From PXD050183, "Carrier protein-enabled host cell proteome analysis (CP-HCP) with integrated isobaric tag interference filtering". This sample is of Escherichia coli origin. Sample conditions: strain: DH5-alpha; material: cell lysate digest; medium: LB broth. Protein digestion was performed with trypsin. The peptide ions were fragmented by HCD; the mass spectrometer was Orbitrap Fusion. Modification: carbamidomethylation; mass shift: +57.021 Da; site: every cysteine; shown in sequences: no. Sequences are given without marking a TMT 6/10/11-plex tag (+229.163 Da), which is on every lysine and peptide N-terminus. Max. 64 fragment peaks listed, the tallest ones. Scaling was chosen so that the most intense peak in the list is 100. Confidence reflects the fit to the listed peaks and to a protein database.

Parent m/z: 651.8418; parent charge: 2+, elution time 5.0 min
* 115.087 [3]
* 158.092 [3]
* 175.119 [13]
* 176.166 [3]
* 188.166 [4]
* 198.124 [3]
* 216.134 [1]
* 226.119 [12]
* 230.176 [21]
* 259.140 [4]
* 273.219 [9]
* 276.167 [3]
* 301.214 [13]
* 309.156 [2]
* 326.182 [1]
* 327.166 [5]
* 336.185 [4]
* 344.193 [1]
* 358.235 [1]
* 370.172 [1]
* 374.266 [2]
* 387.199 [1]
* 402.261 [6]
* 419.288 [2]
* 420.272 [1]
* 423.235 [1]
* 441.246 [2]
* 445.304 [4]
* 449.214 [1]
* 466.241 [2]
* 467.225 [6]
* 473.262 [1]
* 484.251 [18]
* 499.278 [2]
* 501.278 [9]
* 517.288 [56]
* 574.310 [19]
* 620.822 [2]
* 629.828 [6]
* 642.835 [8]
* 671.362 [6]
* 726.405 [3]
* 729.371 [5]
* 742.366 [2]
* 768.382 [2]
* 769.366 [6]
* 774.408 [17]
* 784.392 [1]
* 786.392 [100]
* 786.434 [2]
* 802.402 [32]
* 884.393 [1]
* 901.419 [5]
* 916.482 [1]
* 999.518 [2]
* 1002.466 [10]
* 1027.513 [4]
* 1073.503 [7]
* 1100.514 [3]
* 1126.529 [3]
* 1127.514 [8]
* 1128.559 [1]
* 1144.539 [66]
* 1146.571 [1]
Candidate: ATDGPMPQTR 99%
Elemental formula: C51[13C]4H92N15[15N]O18S
Monoisotopic mass: 1301.6601 Da
Precursor mass error: +6.9 ppm
Intensity explained: 66%
Bonds covered: 8 of 9
Taxon: Escherichia coli
Precursor neutral mass: 1301.669 Da
Termini: one end was not made by the enzyme
Annotated peaks:
* 158.092 = y(1)-NH3
* 175.119 = y(1)
* 198.124 = int PQ-CO
* 226.119 = int PQ
* 259.140 = y(2)-NH3
* 276.167 = y(2)
* 309.156 = int PQT-H2O
* 327.166 = int PQT
* 374.266 = a(2)
* 387.199 = y(3)-NH3
* 402.261 = b(2)
* 484.251 = y(4)-NH3
* 499.278 = b(3)-H2O
* 501.278 = y(4)
* 517.288 = b(3)
* 574.310 = b(4)
* 642.835 = precursor-H2O++
* 671.362 = b(5)
* 729.371 = y(6)
* 768.382 = y(7)-H2O
* 769.366 = y(7)-NH3
* 774.408 = a(6)
* 784.392 = b(6)-H2O
* 786.392 = y(7)
* 802.402 = b(6)
* 884.393 = y(8)-NH3
* 901.419 = y(8)
* 999.518 = a(8)
* 1002.466 = y(9)
* 1027.513 = b(8)
* 1128.559 = b(9)